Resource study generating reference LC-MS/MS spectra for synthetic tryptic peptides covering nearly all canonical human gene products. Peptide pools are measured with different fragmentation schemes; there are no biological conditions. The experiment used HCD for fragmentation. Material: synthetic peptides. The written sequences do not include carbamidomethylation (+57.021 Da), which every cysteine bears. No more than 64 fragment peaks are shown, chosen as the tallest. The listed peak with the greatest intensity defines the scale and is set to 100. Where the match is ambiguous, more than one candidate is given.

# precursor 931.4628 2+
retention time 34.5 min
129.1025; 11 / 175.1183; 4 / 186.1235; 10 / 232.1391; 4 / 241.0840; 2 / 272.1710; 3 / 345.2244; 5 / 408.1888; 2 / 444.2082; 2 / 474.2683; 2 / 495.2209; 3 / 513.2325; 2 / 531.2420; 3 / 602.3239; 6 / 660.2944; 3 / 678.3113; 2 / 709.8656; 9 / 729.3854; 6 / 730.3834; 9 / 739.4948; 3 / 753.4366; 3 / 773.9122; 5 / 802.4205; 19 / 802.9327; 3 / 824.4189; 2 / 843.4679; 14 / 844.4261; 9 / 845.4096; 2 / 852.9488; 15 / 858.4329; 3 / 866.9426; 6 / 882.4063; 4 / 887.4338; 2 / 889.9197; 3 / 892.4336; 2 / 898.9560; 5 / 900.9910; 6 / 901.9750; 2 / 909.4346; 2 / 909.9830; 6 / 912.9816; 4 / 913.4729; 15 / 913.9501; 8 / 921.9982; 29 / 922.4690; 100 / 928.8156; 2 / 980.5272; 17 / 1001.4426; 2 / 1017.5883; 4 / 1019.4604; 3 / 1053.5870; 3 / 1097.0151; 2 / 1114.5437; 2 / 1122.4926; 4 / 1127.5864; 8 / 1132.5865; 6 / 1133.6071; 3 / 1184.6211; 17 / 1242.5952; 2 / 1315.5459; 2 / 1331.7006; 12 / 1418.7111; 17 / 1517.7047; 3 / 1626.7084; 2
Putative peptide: EEGKSFGFHLQQELGR
How sure: secure, 99%
PTMs: none | Elemental formula: C82H124N24O26 | Calculated mass: 1860.9119 Da | Precursor mass error: -0.4 ppm | Explained intensity: 64% | Measured neutral mass: 1860.911 Da | Residues the ladder does not order: none
Peak labels: 922.47 parent-H2O^2 | 802.42 y14^2 | 980.53 y8 | 1184.62 y10 | 1418.71 y12 | 843.47 y7 | 1331.70 y11 | 186.12 int(GK) | 730.38 y6 | 709.87 y12^2 | 1127.59 y9 | 866.94 y15^2 | 602.32 y5 | 773.91 y13^2 | 345.22 y3 | 232.14 y2 | 882.41 b8 | 175.12 y1 | 1019.46 b9 | 531.24 b5 | 660.29 b6-H2O | 858.43 y15-NH3^2 | 1517.70 b13 | 513.23 b5-H2O | 1242.60 b11-H2O | 1001.44 b9-H2O | 241.08 b2-H2O | 678.31 b6 | 474.27 y4 | 1114.54 b10-H2O | 444.21 b4